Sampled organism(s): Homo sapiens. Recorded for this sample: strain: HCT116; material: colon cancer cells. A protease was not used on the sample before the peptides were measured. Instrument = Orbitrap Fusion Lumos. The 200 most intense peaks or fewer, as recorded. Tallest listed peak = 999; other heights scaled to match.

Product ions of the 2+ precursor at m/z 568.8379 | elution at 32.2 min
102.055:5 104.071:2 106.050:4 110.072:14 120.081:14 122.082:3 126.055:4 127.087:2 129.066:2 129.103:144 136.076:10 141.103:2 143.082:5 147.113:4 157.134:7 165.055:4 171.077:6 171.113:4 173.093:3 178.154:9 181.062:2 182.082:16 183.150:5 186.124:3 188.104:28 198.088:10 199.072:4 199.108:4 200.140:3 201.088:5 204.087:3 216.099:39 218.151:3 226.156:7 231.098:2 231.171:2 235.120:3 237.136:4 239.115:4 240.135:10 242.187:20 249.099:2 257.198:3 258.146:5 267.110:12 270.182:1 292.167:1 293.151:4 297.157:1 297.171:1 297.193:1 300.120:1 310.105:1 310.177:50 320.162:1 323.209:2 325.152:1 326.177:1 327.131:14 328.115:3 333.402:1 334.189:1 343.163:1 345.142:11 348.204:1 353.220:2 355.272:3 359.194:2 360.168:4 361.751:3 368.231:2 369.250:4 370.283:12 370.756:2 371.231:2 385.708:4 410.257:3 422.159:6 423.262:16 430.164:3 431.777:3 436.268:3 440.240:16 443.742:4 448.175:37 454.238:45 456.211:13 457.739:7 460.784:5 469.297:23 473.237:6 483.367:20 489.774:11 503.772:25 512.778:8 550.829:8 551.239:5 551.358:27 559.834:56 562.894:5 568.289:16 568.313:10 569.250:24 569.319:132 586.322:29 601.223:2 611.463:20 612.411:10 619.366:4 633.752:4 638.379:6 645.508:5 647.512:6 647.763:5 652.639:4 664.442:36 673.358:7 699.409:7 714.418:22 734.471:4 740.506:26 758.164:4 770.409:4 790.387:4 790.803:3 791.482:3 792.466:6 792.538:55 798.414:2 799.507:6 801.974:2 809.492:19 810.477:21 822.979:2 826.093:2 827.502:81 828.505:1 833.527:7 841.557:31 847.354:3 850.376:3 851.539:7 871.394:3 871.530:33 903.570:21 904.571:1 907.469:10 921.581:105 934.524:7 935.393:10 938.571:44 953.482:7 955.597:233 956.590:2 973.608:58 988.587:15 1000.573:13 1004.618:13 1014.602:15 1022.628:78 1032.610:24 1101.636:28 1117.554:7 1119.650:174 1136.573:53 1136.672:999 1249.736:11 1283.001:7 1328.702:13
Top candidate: NTEKLKLKY (firm)
Modified residues: none | Formula: C52H89N13O15 | Calculated mass: 1135.6601 Da | Precursor error: +1.0 ppm | Share of listed intensity explained: 60% | Bond coverage: 8 of 8 | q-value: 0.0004 | Organism: Homo sapiens | Order taken from the database: none
Peak labels: 102.055 Imm-E, 136.076 Imm-Y, 182.082 y1, 188.104 a2, 198.088 b2-H2O, 199.072 b2-NH3, 216.099 b2, 292.167 y2-H2O, 293.151 y2-NH3, 310.177 y2, 327.131 b3-H2O, 328.115 b3-NH3, 345.142 b3, 353.220 int. EKL-H2O, 355.272 int. LKL, 359.194 int. TEK, 370.283 int. KLK, 371.231 int. EKL, 423.262 y3, 456.211 b4-NH3, 469.297 b8-H2O(2+), 473.237 b4, 483.367 int. KLKL, 551.358 y4, 559.834 parent-H2O(2+), 586.322 b5, 664.442 y5, 714.418 b6, 792.538 y6, 799.507 a7, 809.492 b7-H2O, 810.477 b7-NH3, 827.502 b7, 828.505 b7+i, 903.570 y7-H2O, 904.571 y7-H2O+i, 921.581 y7, 938.571 b8-NH3, 955.597 b8, 1004.618 y8-H2O, 1022.628 y8, 1136.672 parent